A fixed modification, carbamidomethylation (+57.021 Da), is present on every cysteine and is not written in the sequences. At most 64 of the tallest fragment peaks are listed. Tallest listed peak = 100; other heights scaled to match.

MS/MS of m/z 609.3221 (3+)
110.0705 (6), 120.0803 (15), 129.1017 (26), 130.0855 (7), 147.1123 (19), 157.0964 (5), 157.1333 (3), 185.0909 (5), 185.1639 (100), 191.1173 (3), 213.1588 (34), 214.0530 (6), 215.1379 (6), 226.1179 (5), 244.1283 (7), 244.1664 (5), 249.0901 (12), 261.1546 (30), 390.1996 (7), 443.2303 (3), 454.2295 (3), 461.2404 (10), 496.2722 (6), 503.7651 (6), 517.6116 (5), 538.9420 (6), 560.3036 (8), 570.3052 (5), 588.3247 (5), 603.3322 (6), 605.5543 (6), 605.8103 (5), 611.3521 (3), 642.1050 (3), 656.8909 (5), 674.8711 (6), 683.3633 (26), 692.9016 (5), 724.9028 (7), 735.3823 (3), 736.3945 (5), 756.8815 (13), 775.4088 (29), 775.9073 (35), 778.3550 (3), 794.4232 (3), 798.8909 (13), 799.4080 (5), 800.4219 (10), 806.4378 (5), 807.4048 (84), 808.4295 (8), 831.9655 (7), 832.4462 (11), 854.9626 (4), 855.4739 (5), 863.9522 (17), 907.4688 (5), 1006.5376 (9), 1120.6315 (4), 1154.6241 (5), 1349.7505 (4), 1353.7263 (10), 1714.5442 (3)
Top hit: VITM(ox)FVQRQVFAENK
Confidence: 99%
Mods: oxidation on M4; Monoisotopic mass: 1824.9556 Da; Precursor error: -6.1 ppm; Bonds covered: 10 of 14; Protein: X-ray repair cross-complementing protein 5 (XRCC5, P13010); Position in protein: 37-51; Observed mass: 1824.944 Da
Annotated peaks:
mz,ion
120.0803,immonium F
129.1017,y1-H2O
130.0855,y1-NH3
147.1123,y1
185.1639,a2
213.1588,b2
215.1379,internal IT
244.1283,y2-NH3
249.0901,internal TM(ox)
261.1546,y2
390.1996,y3
443.2303,b4-H2O
461.2404,b4
496.2722,b8 2+
560.3036,b9 2+
683.3633,b11 2+
756.8815,y12 2+
775.4088,y13-CH4SO 2+
775.9073,y13-CH4SO 2+ isotope
798.8909,y13-NH3 2+
807.4048,y13 2+
863.9522,y14 2+

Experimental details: The biological material was derived from Homo sapiens. The enzyme used for digestion was trypsin. Spectra were acquired by HCD fragmentation.